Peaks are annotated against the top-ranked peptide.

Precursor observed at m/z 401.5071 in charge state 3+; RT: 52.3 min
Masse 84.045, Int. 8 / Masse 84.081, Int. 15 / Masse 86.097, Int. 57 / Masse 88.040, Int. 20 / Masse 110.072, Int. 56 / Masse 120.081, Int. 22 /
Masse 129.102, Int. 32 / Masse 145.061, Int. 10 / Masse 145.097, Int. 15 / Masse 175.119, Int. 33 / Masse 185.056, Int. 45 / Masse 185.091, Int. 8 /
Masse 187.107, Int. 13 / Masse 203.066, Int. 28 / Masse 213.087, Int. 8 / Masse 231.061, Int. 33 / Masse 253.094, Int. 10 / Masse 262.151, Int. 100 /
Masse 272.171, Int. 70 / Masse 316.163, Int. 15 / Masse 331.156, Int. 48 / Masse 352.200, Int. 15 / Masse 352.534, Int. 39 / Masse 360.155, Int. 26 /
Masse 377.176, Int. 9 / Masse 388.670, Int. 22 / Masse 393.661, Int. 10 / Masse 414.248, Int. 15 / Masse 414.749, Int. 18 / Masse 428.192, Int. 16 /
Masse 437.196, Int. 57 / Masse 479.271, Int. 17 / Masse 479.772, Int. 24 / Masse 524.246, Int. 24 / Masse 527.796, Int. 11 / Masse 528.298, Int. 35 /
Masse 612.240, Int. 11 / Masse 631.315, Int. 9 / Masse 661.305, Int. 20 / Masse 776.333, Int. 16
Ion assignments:
  88.040 a1
  110.072 imm. H
  120.081 imm. F
  175.119 y1
  185.091 internal-PD-CO
  203.066 a2
  213.087 internal-PD
  231.061 b2
  253.094 internal-DH
  262.151 y2
  331.156 y5^2
  360.155 y3-NH3
  377.176 y3
  388.670 y6^2
  428.192 y7-H2O^2
  437.196 y7^2
  524.246 y4
  612.240 internal-PDHFD
  661.305 y5
  776.333 y6
Sequences that fit:
* DDVPDHFDSR 99%
Modifications: none | Intensity explained: 55% | Bond coverage: 8 of 9 | Species: Nematostella vectensis | Measured neutral mass: 1201.499 Da | Residues whose order the peaks leave open: none

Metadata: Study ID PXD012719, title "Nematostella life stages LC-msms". The biological material was derived from Nematostella vectensis. Digestion of the proteins employed trypsin. Tandem mass spectra were obtained on Q Exactive by means of HCD fragmentation.